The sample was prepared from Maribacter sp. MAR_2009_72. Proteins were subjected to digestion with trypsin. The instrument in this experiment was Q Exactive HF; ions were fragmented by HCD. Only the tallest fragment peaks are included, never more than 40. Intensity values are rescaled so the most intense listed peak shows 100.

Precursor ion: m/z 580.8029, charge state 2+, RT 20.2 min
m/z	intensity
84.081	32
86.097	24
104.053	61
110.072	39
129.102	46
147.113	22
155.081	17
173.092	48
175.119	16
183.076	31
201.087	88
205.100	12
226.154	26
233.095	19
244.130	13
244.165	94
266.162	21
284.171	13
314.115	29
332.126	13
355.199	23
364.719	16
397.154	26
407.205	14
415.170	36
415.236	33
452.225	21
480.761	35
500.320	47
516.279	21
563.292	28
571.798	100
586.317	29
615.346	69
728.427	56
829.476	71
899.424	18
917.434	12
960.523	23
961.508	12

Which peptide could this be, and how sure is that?
EAMTLDKQPK
Probability correct: 0.99

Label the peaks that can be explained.
imm(K-NH3) 84.081
imm(L/I) 86.097
imm(M) 104.053
y1-H2O 129.102
y1 147.113
a2 173.092
b2-H2O 183.076
b2 201.087
internal MT-CO 205.100
y2-H2O 226.154
internal MT 233.095
internal DK 244.130
y2 244.165
b3-H2O 314.115
b3 332.126
y3-NH3 355.199
y6++ 364.719
b4-H2O 415.170
y7++ 415.236
y8++ 480.761
y4 500.320
y9++ 516.279
p-H2O++ 571.798
y5 615.346
y6 728.427
y7 829.476
b8-H2O 899.424
b8 917.434
y8 960.523

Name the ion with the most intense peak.
Ion: p-H2O++. m/z: 571.798. Corresponds to the whole peptide after loss of water.

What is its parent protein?
Dihydrolipoyl dehydrogenase (SAMN05192545_0618, A0ABY0U3X4, Maribacter dokdonensis), residues 164 to 173; the same sequence is also encoded elsewhere (other genes: 1).